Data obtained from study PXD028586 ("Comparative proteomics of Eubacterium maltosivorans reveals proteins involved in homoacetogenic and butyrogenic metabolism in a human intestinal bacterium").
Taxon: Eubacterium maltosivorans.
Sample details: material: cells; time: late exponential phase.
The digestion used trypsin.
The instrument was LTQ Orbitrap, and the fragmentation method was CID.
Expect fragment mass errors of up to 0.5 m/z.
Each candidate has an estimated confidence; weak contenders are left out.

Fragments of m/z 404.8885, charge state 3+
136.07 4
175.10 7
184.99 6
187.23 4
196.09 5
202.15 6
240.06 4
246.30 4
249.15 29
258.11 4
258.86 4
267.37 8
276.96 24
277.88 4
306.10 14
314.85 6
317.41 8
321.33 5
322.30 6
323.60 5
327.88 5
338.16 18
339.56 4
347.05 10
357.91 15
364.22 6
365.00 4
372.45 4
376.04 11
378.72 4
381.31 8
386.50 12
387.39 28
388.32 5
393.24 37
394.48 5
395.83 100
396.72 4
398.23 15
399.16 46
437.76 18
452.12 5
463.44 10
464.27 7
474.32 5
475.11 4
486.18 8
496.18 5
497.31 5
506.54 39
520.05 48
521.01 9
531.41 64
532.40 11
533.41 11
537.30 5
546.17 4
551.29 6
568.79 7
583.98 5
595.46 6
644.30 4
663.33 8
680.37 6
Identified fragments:
175.10 → y1+
306.10 → y2+
381.31 → y6++
437.76 → y7++
506.54 → y8++
338.16 → y8+++
376.04 → y9+++
202.15 → b2+
452.12 → b4+
551.29 → b5+
680.37 → b6+
520.05 → b9++
347.05 → b9+++
395.83 → b7-H2O++
399.16 → precursor-H2O+++
Peptide candidates: {"SNHIVEKVMR": 0.99}
Mods: none | Calculated mass: 1211.6445 Da | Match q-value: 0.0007 | Order taken from the database: K7-V8